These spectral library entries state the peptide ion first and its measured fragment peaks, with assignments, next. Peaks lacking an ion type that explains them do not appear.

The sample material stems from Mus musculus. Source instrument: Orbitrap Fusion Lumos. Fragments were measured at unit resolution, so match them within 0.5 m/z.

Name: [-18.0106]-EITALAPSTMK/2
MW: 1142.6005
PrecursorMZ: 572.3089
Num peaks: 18
129.1 100 y(1)-H2O
147.1 67 y(1)
197.2 29 a(2)
225.1 24 b(2)
260.2 37 y(2)-H2O
278.2 22 y(2)
308.2 84 b(3)-H2O
326.2 86 b(3)
369.2 21 a(4)
379.3 83 y(3)
380.3 18 y(3) 13C
397.2 58 b(4)
398.2 16 b(4) 13C
466.2 24 y(4)
545.2 19 y(5)-H2O
634.3 83 y(6)
635.4 25 y(6) 13C
747.4 30 y(7)
Probability: 99%